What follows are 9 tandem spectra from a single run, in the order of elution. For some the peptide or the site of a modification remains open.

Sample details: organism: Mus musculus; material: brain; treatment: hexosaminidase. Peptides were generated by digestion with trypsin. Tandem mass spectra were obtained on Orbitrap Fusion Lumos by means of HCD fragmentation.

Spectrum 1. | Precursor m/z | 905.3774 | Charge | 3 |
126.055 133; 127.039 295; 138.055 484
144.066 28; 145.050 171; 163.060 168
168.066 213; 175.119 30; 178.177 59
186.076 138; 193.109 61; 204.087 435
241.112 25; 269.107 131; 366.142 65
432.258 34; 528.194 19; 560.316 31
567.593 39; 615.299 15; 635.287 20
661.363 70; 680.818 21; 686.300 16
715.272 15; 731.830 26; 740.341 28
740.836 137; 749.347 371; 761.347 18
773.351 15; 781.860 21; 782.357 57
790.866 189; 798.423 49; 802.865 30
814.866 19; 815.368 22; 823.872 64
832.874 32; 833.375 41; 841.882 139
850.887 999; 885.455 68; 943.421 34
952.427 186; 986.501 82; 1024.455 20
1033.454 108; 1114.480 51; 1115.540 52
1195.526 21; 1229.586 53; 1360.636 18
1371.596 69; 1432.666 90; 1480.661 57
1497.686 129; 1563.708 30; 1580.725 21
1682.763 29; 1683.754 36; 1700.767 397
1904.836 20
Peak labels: y1+ = 175.119; y4+ = 432.258; y5+ = 560.316; y6+ = 661.363; y7+ = 798.423; y8+ = 885.455; y9+ = 986.501; y10+ = 1115.540; y11+ = 1229.586; y11++ = 615.299; y12+ = 1360.636; y12++ = 680.818; b2+ = 269.107; a2+ = 241.112; HexNAc fragment = 138.055; HexNAc fragment = 144.066; HexNAc-2H2O = 168.066; HexNAc-H2O = 186.076; HexNAc = 204.087; HexHexNAc = 366.142; Hex2HexNAc = 528.194; Y1+++ = 567.593; Y2+++ = 635.287; Y0++ = 749.347; Y1++ = 850.887; Y2++ = 952.427; Y3++ = 1033.454; Y4++ = 1114.480; Y0+ = 1497.686; Y1+ = 1700.767
Possible sequences:
1. HMNETSHTQGSLR plus an N-glycan near 1216 Da; its composition is open	fairly confident

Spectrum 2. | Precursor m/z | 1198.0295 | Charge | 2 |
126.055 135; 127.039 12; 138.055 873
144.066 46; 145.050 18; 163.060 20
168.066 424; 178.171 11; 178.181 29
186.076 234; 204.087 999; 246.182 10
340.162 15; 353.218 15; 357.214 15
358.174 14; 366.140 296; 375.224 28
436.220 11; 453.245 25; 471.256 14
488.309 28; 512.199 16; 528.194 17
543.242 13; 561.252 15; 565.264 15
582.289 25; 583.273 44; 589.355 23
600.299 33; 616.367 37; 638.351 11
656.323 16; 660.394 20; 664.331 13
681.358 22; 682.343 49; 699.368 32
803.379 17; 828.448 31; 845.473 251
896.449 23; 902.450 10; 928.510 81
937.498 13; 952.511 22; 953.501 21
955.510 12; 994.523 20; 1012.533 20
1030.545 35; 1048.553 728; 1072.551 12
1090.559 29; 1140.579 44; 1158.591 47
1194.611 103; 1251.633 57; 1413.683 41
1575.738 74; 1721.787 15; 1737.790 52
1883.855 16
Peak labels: y2+ = 246.182; y3+ = 375.224; y4+ = 488.309; y5+ = 589.355; y6+ = 660.394; b4+ = 358.174; b5+ = 471.256; b6+ = 600.299; b7+ = 699.368; y3-H2O+ = 357.214; b4-H2O+ = 340.162; b5-H2O+ = 453.245; b6-H2O+ = 582.289; b6-NH3+ = 583.273; b7-H2O+ = 681.358; b7-NH3+ = 682.343; HexNAc fragment = 138.055; HexNAc fragment = 144.066; HexNAc-2H2O = 168.066; HexNAc-H2O = 186.076; HexNAc = 204.087; HexHexNAc = 366.140; HexHexNAcFuc = 512.199; Hex2HexNAc = 528.194; Y0+ = 845.473; Y1+ = 1048.553; Y1+Fuc+ = 1194.611; Y2+ = 1251.633; Y3+ = 1413.683; Y4+ = 1575.738; Y5+ = 1737.790
Possible sequences:
1. ANATIEVK, glycosylated (about 1550 Da of glycan, composition uncertain)	fairly confident

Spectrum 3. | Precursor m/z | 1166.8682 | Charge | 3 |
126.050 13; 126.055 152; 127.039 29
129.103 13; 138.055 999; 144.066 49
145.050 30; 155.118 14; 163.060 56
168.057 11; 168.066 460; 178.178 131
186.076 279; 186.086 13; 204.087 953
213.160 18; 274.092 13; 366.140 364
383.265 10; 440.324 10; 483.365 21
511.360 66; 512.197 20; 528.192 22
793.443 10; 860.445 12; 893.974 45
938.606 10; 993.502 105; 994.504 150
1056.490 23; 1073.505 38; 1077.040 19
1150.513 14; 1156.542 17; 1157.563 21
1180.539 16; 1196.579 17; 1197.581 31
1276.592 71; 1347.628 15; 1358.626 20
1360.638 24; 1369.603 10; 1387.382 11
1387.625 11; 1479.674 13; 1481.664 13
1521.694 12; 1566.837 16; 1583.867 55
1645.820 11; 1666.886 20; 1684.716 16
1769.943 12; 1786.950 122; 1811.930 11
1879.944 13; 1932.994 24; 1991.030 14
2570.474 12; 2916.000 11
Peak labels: no assignments
Possible sequences: unassigned

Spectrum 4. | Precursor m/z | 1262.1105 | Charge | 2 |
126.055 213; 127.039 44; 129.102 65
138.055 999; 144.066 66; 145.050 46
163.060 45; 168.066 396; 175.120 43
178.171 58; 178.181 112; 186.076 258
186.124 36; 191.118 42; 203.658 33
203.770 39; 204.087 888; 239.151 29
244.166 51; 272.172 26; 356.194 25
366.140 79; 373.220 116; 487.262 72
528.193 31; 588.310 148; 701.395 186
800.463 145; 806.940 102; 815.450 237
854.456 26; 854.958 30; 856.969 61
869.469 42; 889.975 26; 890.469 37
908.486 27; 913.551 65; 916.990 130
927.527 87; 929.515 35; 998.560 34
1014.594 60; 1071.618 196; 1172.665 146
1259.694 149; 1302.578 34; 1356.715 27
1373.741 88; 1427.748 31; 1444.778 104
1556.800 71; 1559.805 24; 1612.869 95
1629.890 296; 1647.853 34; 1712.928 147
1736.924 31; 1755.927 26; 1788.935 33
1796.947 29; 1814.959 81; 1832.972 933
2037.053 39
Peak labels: y1+ = 175.120; y3+ = 373.220; y4+ = 487.262; y5+ = 588.310; y6+ = 701.395; y7+ = 800.463; y8+ = 913.551; y9+ = 1014.594; y10+ = 1071.618; y11+ = 1172.665; y12+ = 1259.694; y13+ = 1373.741; y14+ = 1444.778; b2+ = 186.124; b10+ = 929.515; y3-NH3+ = 356.194; y13-NH3+ = 1356.715; y14-NH3+ = 1427.748; b3-H2O+ = 239.151; HexNAc fragment = 138.055; HexNAc fragment = 144.066; HexNAc-2H2O = 168.066; HexNAc-H2O = 186.076; HexNAc = 204.087; HexHexNAc = 366.140; Hex2HexNAc = 528.193; Y0++ = 815.450; Y1++ = 916.990; Y0+ = 1629.890; Y1+ = 1832.972
Possible sequences:
1. GKAN(+892.32)STGTLVITNPTR picked at isotope +1	fairly confident

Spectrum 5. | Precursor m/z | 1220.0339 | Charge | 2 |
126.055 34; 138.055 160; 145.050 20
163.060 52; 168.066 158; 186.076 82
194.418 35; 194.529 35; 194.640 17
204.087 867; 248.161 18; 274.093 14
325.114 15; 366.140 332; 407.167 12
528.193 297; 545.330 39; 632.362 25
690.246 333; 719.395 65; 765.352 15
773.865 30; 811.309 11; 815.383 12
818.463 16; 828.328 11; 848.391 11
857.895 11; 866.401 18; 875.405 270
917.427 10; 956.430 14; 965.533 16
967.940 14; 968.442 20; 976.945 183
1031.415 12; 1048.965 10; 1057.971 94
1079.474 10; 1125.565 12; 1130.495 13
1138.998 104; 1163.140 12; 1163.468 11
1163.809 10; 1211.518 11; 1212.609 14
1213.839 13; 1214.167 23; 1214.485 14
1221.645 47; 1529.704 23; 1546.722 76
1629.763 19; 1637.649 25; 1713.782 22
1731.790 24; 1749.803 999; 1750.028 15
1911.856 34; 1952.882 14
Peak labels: y2+ = 248.161; y5+ = 545.330; y6+ = 632.362; y7+ = 719.395; y8+ = 818.463; y9+ = 965.533; y10+ = 1125.565; b7+ = 828.328; b7-NH3+ = 811.309; HexNAc fragment = 138.055; HexNAc-2H2O = 168.066; HexNAc-H2O = 186.076; HexNAc = 204.087; HexHexNAc = 366.140; Hex2HexNAc = 528.193; Y0++ = 773.865; Y1++ = 875.405; Y2++ = 976.945; Y3++ = 1057.971; Y4++ = 1138.998; Y0+ = 1546.722; Y1+ = 1749.803; Y2+ = 1952.882
Possible sequences:
1. GNYSC(+57.02)FVSSPSITK carrying about 892 Da of N-glycan of unsettled composition	fairly confident

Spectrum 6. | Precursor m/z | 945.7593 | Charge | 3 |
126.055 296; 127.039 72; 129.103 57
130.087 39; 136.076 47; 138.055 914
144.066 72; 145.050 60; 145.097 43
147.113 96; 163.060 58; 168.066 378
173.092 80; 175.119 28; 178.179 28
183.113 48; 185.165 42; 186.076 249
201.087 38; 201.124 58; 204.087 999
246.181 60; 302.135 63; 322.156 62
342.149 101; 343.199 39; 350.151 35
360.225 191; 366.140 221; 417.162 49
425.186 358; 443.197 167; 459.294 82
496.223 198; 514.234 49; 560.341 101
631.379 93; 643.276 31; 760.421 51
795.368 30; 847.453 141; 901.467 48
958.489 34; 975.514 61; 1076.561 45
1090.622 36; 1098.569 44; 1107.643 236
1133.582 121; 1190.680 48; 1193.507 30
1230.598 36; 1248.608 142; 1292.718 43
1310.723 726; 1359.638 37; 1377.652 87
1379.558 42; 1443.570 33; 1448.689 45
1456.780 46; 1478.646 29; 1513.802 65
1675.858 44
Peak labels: no assignments
Possible sequences: no reliable match

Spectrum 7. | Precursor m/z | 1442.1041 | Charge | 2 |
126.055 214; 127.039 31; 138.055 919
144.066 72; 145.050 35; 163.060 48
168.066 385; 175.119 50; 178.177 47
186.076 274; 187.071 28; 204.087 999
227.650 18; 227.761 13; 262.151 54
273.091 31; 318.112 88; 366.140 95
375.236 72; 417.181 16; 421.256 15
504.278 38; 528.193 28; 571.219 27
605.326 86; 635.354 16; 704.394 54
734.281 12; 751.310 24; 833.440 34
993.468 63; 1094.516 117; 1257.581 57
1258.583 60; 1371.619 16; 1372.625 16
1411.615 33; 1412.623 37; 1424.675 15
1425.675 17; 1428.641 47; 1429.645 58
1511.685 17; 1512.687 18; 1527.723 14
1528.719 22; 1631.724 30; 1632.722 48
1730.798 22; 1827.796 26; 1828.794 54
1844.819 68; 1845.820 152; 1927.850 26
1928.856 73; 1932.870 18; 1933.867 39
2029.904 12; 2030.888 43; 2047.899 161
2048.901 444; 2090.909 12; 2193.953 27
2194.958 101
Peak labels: y1+ = 175.119; y2+ = 262.151; y3+ = 375.236; y4+ = 504.278; y5+ = 605.326; y6+ = 704.394; y7+ = 833.440; y8+ = 993.468; y9+ = 1094.516; y10+ = 1257.581; y11+ = 1371.619; y12+ = 1428.641; y13+ = 1527.723; b2+ = 187.071; b3+ = 318.112; b4+ = 417.181; b7+ = 751.310; y12-NH3+ = 1411.615; b6-NH3+ = 571.219; b7-NH3+ = 734.281; HexNAc fragment = 138.055; HexNAc fragment = 144.066; HexNAc-2H2O = 168.066; HexNAc-H2O = 186.076; HexNAc = 204.087; HexHexNAc = 366.140; Hex2HexNAc = 528.193; Y0+ = 1844.819; Y1+ = 2047.899; Y1+Fuc+ = 2193.953; y10+ M+1 = 1258.583; y11+ M+1 = 1372.625; y12-NH3+ M+1 = 1412.623; y12+ M+1 = 1429.645; y13+ M+1 = 1528.719
Possible sequences:
1. DAMVGN(+1038.38)YTC(+57.02)EVTELSR	fairly confident

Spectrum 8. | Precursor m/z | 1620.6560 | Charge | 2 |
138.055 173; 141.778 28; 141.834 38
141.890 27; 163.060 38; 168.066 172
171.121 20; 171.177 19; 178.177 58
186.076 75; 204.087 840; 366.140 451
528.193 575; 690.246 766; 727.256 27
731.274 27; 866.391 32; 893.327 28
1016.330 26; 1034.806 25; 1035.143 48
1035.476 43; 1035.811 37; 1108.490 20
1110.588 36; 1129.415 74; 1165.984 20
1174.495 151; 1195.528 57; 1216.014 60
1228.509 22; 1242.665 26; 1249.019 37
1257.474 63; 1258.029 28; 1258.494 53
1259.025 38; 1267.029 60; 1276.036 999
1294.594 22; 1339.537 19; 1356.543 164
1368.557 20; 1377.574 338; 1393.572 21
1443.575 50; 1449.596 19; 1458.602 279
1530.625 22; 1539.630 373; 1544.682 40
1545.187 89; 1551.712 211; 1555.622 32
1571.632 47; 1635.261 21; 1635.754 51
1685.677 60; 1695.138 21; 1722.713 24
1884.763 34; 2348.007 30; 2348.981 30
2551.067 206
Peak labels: b6+ = 727.256; b8+ = 1016.330; b9+ = 1129.415; b10+ = 1257.474; b11+ = 1356.543; b12+ = 1443.575; b14+ = 1571.632; b15+ = 1685.677; HexNAc fragment = 138.055; HexNAc-2H2O = 168.066; HexNAc-H2O = 186.076; HexNAc = 204.087; HexHexNAc = 366.140; Hex2HexNAc = 528.193; Y0++ = 1174.495; Y1++ = 1276.036; Y2++ = 1377.574; Y3++ = 1458.602; Y4++ = 1539.630; Y1+ = 2551.067
Possible sequences:
1. DEGDYFC(+57.02)ELQVSGANPMSSN(+892.32)K	fairly confident

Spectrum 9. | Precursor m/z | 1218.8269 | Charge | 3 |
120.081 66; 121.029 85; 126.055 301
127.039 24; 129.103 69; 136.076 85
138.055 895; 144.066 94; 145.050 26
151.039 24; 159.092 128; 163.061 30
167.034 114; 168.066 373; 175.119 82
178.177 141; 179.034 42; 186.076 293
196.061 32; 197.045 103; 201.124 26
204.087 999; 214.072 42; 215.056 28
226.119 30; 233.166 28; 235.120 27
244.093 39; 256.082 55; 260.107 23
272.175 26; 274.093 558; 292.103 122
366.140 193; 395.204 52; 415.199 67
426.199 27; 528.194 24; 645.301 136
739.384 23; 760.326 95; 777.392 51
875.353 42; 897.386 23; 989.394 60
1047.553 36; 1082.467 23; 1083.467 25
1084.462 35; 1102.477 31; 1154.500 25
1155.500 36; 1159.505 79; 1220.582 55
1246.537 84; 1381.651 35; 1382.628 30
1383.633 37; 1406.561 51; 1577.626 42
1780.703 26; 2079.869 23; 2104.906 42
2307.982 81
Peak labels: y1+ = 175.119; y3+ = 395.204; y5+ = 645.301; y6+ = 760.326; y7+ = 875.353; y8+ = 989.394; y9+ = 1102.477; y10+ = 1159.505; y11+ = 1246.537; y12+ = 1406.561; y14+ = 1577.626; b3+ = 415.199; y9-H2O+ = 1084.462; a2+ = 201.124; HexNAc fragment = 138.055; HexNAc fragment = 144.066; HexNAc-2H2O = 168.066; HexNAc-H2O = 186.076; HexNAc = 204.087; NeuAc-H2O = 274.093; NeuAc = 292.103; HexHexNAc = 366.140; Hex2HexNAc = 528.194; Y1++ = 1154.500; Y0+ = 2104.906; Y1+ = 2307.982; imm. Y = 136.076; imm. W = 159.092
Possible sequences:
1. LDWLGN(+1548.54)C(+57.02)SGLNDDSYGYR picked at isotope +1	fairly confident